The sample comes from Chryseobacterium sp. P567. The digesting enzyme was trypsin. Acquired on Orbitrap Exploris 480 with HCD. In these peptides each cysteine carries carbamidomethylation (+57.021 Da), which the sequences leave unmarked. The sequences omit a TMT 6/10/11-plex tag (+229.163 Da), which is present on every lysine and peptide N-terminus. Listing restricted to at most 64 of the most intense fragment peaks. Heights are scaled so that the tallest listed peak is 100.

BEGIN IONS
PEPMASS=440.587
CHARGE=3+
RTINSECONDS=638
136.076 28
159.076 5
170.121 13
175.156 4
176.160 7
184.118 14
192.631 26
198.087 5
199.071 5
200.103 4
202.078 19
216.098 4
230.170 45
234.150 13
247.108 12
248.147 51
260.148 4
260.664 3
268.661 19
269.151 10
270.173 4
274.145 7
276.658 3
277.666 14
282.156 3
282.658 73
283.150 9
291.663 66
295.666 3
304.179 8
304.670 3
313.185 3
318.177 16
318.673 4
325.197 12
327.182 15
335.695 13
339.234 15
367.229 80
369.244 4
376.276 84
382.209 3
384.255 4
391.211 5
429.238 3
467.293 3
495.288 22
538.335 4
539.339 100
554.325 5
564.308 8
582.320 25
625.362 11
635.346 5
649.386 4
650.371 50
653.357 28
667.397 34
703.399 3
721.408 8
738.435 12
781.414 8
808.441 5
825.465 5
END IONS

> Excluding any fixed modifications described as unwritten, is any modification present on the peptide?
No, nothing to report.

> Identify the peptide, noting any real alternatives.
HQSAQYK
Confidence: 99%

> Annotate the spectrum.
136.08 -> Imm-Y, 159.08 -> internal SA, 184.12 -> b1^2, 198.09 -> internal QS-H2O, 200.10 -> internal AQ, 216.10 -> internal QS, 230.17 -> cleaved tag, 248.15 -> b2^2, 270.17 -> y2^2, 282.66 -> b3-H2O^2, 283.15 -> b3-NH3^2, 291.66 -> b3^2, 318.18 -> b4-H2O^2, 327.18 -> b4^2, 339.23 -> a1, 367.23 -> b1, 376.28 -> y1, 382.21 -> b5-H2O^2, 391.21 -> b5^2, 467.29 -> a2, 495.29 -> b2, 539.34 -> y2, 554.33 -> a3, 564.31 -> b3-H2O, 582.32 -> b3, 625.36 -> a4, 635.35 -> b4-H2O, 649.39 -> y3-H2O, 650.37 -> y3-NH3, 653.36 -> b4, 667.40 -> y3, 721.41 -> y4-NH3, 738.44 -> y4, 781.41 -> b5, 808.44 -> y5-NH3, 825.47 -> y5